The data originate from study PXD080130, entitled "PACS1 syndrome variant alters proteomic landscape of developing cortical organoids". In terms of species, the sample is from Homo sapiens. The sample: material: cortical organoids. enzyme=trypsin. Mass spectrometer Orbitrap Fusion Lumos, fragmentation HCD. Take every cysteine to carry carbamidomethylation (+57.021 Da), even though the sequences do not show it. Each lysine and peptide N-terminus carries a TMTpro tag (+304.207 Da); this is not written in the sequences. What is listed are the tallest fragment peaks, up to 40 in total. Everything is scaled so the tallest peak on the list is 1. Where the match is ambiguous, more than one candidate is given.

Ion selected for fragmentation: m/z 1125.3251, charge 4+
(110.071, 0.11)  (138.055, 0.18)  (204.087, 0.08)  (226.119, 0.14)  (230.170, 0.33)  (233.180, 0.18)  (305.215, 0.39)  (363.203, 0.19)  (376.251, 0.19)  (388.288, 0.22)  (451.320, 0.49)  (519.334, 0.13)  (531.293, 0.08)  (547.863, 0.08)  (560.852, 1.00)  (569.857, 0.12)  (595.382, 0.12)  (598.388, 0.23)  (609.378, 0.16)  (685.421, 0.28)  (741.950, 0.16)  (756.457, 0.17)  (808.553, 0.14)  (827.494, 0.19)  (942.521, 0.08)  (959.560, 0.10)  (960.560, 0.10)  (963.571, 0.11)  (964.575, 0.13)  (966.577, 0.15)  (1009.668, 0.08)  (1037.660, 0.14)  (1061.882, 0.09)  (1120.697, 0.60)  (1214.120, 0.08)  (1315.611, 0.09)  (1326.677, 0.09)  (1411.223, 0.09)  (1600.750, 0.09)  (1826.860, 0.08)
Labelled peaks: 226.119 [internal-PQ]; 305.215 [cleaved tag]; 376.251 [b1]; 451.320 [y1]; 519.334 [b4^2]; 560.852 [b5-98^2]; 598.388 [y2]; 609.378 [b6-98^2]; 685.421 [y3]; 756.457 [y4]; 808.553 [b2]; 827.494 [y5]; 942.521 [y6]; 1009.668 [a4]; 1037.660 [b4]; 1120.697 [b5-98]; 1214.120 [y19^2]; 1326.677 [y21^2]
Top hit: AKTQT[+79.9663]PPVS[+79.9663]PAPQPTEERLPSSPVYEDAASFK (85%)
Modified residues: phosphorylation on T5 and phosphorylation on S9; Precursor error: +0.5 ppm; Observed mass: 4497.271 Da; Order taken from the database: T3-Q4, T5-A11, P12-Q13, P14-E26